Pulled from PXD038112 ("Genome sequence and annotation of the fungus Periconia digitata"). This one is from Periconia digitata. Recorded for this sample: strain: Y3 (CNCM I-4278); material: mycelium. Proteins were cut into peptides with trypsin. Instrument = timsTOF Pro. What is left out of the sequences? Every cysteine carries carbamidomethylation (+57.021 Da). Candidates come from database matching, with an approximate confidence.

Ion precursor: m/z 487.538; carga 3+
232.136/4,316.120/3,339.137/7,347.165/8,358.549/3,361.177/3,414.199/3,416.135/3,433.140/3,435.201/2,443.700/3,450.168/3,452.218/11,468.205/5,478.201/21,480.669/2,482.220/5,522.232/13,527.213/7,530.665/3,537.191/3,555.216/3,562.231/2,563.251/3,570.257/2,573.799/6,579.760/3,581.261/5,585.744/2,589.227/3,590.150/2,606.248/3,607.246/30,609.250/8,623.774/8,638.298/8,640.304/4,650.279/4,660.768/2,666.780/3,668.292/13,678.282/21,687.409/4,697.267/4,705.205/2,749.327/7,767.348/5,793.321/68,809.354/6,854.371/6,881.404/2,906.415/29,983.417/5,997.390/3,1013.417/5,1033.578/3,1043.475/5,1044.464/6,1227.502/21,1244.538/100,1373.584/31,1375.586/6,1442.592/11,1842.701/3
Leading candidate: SESNHLWEMDGR - 0.99
Formula: C60H89N19O22S
Bonds covered: 9 of 11
Precursor neutral mass: 1459.592 Da
Residues the ladder does not order: S3-N4, G11-R12
Ions assigned:
232.136/4 [y2],316.120/3 [none],339.137/7 [internal SNH],347.165/8 [y3],358.549/3 [none],361.177/3 [none],414.199/3 [none],416.135/3 [none],433.140/3 [none],435.201/2 [none],443.700/3 [none],450.168/3 [none],452.218/11 [none],468.205/5 [none],478.201/21 [y4],480.669/2 [none],482.220/5 [none],522.232/13 [y8^2],527.213/7 [a5],530.665/3 [none],537.191/3 [b5-18],555.216/3 [b5],562.231/2 [none],563.251/3 [none],570.257/2 [y9-18^2],573.799/6 [none],579.760/3 [none],581.261/5 [none],585.744/2 [none],589.227/3 [y5-18],590.150/2 [none],606.248/3 [b10-18^2],607.246/30 [y5],609.250/8 [none],623.774/8 [none],638.298/8 [none],640.304/4 [a6],650.279/4 [b6-18],660.768/2 [none],666.780/3 [none],668.292/13 [b6],678.282/21 [y11-18^2],687.409/4 [none],697.267/4 [none],705.205/2 [none],749.327/7 [none],767.348/5 [none],793.321/68 [y6],809.354/6 [none],854.371/6 [b7],881.404/2 [none],906.415/29 [y7],983.417/5 [b8],997.390/3 [none],1013.417/5 [none],1033.578/3 [none],1043.475/5 [y8],1044.464/6 [none],1227.502/21 [y10-17],1244.538/100 [y10],1373.584/31 [y11],1375.586/6 [none],1442.592/11 [none],1842.701/3 [none]